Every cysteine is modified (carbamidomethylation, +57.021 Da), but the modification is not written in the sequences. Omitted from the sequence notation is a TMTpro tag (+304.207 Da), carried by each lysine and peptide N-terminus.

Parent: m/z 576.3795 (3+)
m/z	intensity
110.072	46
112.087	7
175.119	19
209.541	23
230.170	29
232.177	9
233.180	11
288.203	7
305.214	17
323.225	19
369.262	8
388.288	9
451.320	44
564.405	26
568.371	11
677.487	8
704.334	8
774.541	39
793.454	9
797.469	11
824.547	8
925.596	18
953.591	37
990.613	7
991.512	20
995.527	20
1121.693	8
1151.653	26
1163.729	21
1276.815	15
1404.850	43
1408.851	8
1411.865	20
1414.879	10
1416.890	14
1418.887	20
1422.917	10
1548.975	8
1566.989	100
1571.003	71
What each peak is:
| m/z | ion |
|---|---|
| 451.320 | y1 |
| 564.405 | y2 |
| 677.487 | y3 |
| 774.541 | y4 |
| 990.613 | y6 |
| 369.262 | b1²⁺ |
| 824.547 | b2 |
| 953.591 | b3 |
| 1163.729 | b5 |
| 1276.815 | b6 |
| 925.596 | a3 |
| 305.214 | whole tag |
Rank 1: KSEPIIK (99%)
Calculated monoisotopic mass: 1726.1174 Da | Bond coverage: 6 of 6 | Protein: NADH-cytochrome b5 reductase (LOC103065095, A0A9F5N0A7) | Organism: Python bivittatus | Order not shown by the fragments: none

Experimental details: Derived from Python bivittatus. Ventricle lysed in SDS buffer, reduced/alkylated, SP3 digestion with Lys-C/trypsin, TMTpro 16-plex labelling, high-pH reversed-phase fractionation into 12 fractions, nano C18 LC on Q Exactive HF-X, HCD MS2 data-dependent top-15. Sample details: material: heart ventricle tissue; mixed: pooled feeding timepoints (TMT multiplex). Protein digestion was performed with trypsin. Mass spectrometer: Q Exactive HF-X. Peaks come from MaxQuant's processed lists, in which most multiply charged fragments are given as 1+.